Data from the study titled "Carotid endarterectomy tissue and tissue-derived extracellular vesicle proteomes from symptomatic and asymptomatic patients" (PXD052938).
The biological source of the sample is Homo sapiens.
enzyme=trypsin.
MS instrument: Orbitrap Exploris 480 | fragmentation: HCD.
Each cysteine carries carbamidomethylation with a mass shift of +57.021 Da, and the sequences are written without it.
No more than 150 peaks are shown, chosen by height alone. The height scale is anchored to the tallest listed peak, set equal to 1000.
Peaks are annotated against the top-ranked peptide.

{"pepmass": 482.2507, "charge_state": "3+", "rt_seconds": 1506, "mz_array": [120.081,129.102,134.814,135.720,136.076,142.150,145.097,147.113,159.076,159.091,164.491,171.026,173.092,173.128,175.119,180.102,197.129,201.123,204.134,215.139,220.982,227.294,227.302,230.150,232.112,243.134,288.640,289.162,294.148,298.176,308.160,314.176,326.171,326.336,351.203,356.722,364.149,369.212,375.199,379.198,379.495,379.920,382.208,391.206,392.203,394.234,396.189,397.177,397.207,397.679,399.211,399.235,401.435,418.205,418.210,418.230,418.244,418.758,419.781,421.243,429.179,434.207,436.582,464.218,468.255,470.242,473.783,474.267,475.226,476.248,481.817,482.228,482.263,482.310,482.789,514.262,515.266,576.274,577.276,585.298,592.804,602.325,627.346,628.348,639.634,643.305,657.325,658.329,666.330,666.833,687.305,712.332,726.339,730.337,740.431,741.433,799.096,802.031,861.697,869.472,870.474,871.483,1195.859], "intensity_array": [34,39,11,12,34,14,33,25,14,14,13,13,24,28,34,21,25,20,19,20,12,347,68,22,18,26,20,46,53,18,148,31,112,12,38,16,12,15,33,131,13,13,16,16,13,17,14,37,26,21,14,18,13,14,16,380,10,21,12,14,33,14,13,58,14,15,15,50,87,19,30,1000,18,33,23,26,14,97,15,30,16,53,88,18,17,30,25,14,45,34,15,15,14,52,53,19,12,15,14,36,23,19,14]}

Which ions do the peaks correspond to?
y1+ 175.119; y2+ 289.162; y3+ 418.205; y4+ 475.226; y5+ 576.274; y5++ 288.640; y11++ 666.330; b2+ 243.134; b3+ 399.235; b5+ 627.346; b5++ 314.176; b6+ 740.431; b7+ 869.472; y6-H2O+ 687.305; y10-H2O++ 592.804; y11-H2O++ 657.325; b3-NH3+ 382.208; a2+ 215.139; precursor-H2O+++ 476.248; internal ERID 514.262; internal ERID M+1 515.266; y5+ M+1 577.276; b5+ M+1 628.348; y11++ M+1 666.833; b6+ M+1 741.433; b7+ M+1 870.474; b7+ M+2 871.483

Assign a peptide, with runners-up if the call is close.
IERIDLETGENR 99%

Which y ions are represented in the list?
y1, y2, y3, y4, y5 and y11.

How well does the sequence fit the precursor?
Calculated m/z: 482.2512; error: -1.0 ppm.